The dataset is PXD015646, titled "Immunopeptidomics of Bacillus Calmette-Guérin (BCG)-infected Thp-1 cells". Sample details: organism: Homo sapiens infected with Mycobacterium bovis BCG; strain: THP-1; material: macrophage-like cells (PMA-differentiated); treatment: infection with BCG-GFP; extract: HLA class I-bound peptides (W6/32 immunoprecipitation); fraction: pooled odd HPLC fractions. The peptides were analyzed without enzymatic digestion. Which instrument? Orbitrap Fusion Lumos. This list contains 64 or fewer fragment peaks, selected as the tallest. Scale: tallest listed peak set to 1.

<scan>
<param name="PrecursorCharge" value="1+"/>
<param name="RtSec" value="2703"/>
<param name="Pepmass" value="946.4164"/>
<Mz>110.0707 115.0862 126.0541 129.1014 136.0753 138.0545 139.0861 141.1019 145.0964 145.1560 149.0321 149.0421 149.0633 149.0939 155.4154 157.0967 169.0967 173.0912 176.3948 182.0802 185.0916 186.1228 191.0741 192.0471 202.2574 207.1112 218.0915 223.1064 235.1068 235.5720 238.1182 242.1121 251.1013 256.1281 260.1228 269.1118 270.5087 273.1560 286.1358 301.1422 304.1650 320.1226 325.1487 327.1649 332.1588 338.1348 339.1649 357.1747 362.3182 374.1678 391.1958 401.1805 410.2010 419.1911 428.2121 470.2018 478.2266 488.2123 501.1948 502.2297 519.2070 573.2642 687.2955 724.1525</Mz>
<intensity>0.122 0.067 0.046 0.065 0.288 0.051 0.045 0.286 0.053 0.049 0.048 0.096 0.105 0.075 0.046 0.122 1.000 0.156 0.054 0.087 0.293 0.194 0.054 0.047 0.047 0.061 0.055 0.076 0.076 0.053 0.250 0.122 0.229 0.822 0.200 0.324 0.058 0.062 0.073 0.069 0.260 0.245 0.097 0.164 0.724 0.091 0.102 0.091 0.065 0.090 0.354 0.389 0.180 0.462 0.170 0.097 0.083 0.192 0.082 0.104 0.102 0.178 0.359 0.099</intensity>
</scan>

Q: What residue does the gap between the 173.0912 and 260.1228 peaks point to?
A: The difference is 87.0316, which corresponds to serine (S), residue mass 87.0320.

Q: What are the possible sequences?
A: TASPAYSSY (confidence 99%)

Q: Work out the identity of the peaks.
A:
immonium Y	136.0753
a(2)	145.0964
b(2)	173.0912
y(1)	182.0802
int ASP-H2O	238.1182
y(2)-H2O	251.1013
int ASP	256.1281
b(3)	260.1228
y(2)	269.1118
int ASPA	327.1649
int PAY	332.1588
y(3)-H2O	338.1348
b(4)-H2O	339.1649
b(4)	357.1747
b(5)-H2O	410.2010
int SPAY	419.1911
b(5)	428.2121
y(4)-H2O	501.1948
y(4)	519.2070
b(6)-H2O	573.2642
y(6)	687.2955

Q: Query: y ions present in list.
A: y1, y2, y4 and y6.

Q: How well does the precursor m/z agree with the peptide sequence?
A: The m/z calculates to 946.4153, so the error is +1.2 ppm.